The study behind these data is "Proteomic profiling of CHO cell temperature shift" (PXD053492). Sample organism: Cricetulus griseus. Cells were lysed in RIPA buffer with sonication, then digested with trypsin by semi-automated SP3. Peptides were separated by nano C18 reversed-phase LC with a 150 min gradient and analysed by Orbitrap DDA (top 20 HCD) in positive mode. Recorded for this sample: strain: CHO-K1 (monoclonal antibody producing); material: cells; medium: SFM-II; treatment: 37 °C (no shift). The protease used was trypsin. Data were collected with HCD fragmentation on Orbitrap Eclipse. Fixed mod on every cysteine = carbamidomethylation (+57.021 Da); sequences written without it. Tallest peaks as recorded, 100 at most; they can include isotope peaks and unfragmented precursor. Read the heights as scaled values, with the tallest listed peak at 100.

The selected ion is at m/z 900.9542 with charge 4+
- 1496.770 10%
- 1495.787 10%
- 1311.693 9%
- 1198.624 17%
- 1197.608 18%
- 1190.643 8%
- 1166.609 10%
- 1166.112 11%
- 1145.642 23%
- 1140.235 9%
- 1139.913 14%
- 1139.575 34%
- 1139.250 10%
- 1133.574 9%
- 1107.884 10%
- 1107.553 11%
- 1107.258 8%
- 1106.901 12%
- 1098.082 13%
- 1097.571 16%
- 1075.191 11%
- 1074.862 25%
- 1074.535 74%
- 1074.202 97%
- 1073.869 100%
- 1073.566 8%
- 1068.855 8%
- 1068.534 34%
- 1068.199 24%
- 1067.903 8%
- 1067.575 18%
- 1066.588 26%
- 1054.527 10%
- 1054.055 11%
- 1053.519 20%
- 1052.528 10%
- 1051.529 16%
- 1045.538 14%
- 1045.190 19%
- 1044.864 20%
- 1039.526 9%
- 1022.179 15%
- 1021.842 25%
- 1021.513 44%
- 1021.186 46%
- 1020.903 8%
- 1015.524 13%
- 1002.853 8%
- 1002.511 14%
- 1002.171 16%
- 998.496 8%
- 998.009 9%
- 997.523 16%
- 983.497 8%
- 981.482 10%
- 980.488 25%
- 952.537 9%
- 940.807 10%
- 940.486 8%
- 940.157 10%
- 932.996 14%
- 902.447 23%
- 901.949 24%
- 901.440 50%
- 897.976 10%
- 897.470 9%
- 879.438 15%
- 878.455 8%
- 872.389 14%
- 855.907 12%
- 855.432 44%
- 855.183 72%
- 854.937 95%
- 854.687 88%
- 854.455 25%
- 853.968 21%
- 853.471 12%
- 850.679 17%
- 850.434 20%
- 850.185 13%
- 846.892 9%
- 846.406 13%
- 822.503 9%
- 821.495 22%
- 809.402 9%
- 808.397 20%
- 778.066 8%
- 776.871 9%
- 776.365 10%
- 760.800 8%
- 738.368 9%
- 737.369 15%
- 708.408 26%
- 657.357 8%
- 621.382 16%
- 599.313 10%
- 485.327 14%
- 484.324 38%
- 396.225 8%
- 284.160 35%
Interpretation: SVPVSAGGEGETSLHSLEASPLGQLMNMLSHPVIR
P(correct): 0.90
Modified residues: none
Molecular formula: C154H254N44O51S2
Mass error: -5.5 ppm
Backbone bonds with an ion: 10 of 34
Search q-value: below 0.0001
Observed mass: 3599.788 Da
Residues the ladder does not order: S1-P3, V4-S20, P21-L22, G23-L25, P32-R35
Fragment assignments: y4 at 484.32, y5 +H at 621.38, y6 +S at 708.41, y7 +L at 821.50, y8 +M at 952.54, y9 +N at 1066.59, y10 +M at 1197.61, y10²⁺ at 599.31, y13 +GQL at 1495.79, y15²⁺ +PL at 853.47, b3 +SVP at 284.16, b22²⁺ at 1053.52, y4 13C at 485.33, y7 13C at 822.50, y15²⁺ 13C at 853.97